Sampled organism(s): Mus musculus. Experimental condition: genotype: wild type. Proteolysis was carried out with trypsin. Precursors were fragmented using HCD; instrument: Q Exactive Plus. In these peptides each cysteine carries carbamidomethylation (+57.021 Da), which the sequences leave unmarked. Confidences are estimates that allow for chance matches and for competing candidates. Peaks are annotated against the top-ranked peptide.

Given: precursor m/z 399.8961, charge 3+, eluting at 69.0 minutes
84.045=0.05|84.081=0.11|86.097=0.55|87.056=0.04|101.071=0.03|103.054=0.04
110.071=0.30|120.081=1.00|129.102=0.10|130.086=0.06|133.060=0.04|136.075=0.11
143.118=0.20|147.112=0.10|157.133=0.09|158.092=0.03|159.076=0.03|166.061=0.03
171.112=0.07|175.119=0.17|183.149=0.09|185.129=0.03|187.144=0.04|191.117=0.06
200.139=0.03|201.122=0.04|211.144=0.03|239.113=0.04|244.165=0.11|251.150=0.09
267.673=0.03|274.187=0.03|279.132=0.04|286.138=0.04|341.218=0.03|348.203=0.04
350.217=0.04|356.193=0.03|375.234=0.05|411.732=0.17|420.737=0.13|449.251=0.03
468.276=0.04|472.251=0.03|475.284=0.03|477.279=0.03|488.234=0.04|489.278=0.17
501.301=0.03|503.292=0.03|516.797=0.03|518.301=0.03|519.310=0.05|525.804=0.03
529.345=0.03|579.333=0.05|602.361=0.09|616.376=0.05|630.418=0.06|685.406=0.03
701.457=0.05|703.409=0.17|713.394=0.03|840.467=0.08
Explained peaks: [(175.119, "y1 +R"), (274.187, "y2 +V"), (375.234, "y3 +T"), (489.278, "y4 +N"), (602.361, "y5 +I"), (703.409, "y6 +T"), (840.467, "y7 +H"), (420.737, "y7^2+"), (477.279, "y8^2+ +L"), (525.804, "y9^2+ +P"), (158.092, "y1-NH3"), (472.251, "y4-NH3"), (411.732, "y7-H2O^2+"), (468.276, "y8-H2O^2+"), (516.797, "y9-H2O^2+"), (183.149, "internal PL-CO"), (201.122, "internal TV"), (211.144, "internal PL"), (239.113, "internal HT"), (251.150, "internal LH"), (348.203, "internal PLH"), (449.251, "internal PLHT"), (86.097, "immonium L/I"), (87.056, "immonium N"), (110.071, "immonium H"), (120.081, "immonium F")]
Sequence: FPLHTINTVR [0.99]
Modified residues: none
Chemical formula: C55H88N16O14
Monoisotopic mass: 1196.6666 Da
Backbone bonds with an ion: 9 of 9
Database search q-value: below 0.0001
Residues the ladder does not order: none